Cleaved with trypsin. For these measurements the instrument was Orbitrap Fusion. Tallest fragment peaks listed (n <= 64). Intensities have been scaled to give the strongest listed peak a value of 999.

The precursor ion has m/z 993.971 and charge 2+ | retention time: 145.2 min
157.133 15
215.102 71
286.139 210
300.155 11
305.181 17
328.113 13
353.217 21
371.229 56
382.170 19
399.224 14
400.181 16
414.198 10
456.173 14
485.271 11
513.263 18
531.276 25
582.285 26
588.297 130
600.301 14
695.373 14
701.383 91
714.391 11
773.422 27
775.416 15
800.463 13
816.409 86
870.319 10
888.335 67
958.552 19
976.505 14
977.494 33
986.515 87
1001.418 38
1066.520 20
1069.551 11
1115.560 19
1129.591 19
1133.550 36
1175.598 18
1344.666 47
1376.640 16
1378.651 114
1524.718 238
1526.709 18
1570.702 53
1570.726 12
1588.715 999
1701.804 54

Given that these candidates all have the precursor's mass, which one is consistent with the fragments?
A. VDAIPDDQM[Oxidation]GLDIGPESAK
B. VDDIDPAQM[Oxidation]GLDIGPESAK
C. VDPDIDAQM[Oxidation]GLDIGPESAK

Best fit: A
How many b and y ions does each candidate match? 14 for A, 9 for B and 9 for C.

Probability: 99%
Ions assigned: {"y3": 305.181, "y5": 531.276, "y6": 588.297, "y7": 701.383, "y8": 816.409, "y10": 986.515, "y11": 1133.550, "y13": 1376.640, "y15": 1588.715, "y16": 1701.804, "b2": 215.102, "b3": 286.139, "b4": 399.224, "b9": 1001.418, "y5-18": 513.263, "y11-64": 1069.551, "y15-64": 1524.718, "y15-18": 1570.702, "a4": 371.229, "int. DAI": 300.155, "int. PDD": 328.113, "int. PDDQ": 456.173}